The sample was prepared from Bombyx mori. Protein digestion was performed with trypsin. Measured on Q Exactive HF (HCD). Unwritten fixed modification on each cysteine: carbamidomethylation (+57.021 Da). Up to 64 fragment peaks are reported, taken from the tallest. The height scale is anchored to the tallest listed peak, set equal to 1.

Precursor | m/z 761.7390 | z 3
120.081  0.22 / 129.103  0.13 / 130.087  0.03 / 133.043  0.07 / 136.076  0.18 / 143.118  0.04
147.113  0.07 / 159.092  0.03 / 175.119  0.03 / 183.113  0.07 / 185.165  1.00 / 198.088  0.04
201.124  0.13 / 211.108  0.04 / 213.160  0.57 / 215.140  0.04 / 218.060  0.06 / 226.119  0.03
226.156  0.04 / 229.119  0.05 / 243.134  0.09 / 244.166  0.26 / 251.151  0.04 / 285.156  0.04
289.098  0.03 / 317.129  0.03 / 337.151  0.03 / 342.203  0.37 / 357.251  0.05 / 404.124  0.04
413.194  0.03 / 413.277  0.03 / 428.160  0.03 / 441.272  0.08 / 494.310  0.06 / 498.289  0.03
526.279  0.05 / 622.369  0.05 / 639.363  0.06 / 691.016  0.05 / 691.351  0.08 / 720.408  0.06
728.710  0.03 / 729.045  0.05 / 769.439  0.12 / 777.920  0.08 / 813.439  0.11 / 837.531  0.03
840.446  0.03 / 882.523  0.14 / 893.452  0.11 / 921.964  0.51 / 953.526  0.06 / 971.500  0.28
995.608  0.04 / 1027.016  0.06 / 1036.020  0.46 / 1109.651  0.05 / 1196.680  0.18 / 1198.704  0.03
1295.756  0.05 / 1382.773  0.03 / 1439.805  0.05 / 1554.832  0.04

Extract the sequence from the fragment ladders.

Charge 3+ and m/z 761.7390 put the neutral mass of the precursor at 2282.195 Da.

y ions read from the C-terminal end; the starting point is water plus a proton (19.018):
y1 147.113: +128.095 = K
y2 244.166: +97.053 = P
y3 357.251: +113.085 = L/I
y4 494.310: +137.059 = H
y5 622.369: +128.059 = Q
y6 769.439: +147.070 = F
y7 882.523: +113.084 = L/I
y8 995.608: +113.085 = L/I
y9 1109.651: +114.043 = N
y10 1196.680: +87.029 = S
y11 1295.756: +99.076 = V
y12 1382.773: +87.017 = S
y13 1439.805: +57.032 = G
y14 1554.832: +115.027 = D
Mass difference, last y ion to MH+: 728.37 = a gap, not read here

With a proton (1.007) as the starting point, the b ladder from the N-terminus reads:
b2 213.160: +212.153 = a gap consistent with L/I + V
b3 342.203: +129.043 = E
b4 441.272: +99.069 = V
b5 498.289: +57.017 = G

From b 498.289, y 1554.832 and the neutral mass: 231.09 = a gap, not read here

These singly charged ions give only part of the sequence: [gap 212.153]EVG[gap 231.09]DGSVSNLLFQHLPK. Leu and Ile weigh the same, so both are written L.

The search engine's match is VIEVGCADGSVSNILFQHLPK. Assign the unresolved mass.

212.153 = VI (calculated 212.152)
231.09 = C[+57.0215]A (calculated 231.068)
Total: 2282.173 Da calculated, 2282.195 Da from the precursor.

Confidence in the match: 99%
Assignments:
147.113 → y1 +K
244.166 → y2 +P
357.251 → y3 +L
494.310 → y4 +H
622.369 → y5 +Q
769.439 → y6 +F
882.523 → y7 +L
995.608 → y8 +I
1109.651 → y9 +N
1196.680 → y10 +S
1295.756 → y11 +V
1382.773 → y12 +S
1439.805 → y13 +G
720.408 → y13^2
1554.832 → y14 +D
777.920 → y14^2
813.439 → y15^2 +A
893.452 → y16^2 +C
921.964 → y17^2 +G
971.500 → y18^2 +V
1036.020 → y19^2 +E
691.016 → y19^3
728.710 → y20^3 +I
213.160 → b2 +VI
342.203 → b3 +E
441.272 → b4 +V
498.289 → b5 +G
129.103 → y1-18
130.087 → y1-17
226.156 → y2-18
1027.016 → y19-18^2
185.165 → a2
413.277 → a4
201.124 → internal EV-28
211.108 → internal EV-18
215.140 → internal IE-28
218.060 → internal GC
229.119 → internal EV
243.134 → internal IE
251.151 → internal HL
289.098 → internal GCA
317.129 → internal VGC
404.124 → internal GCAD
413.194 → internal FQH
526.279 → internal LFQH
120.081 → imm F
133.043 → imm C(cam)
691.351 → y19^3 M+1
729.045 → y20^3 M+1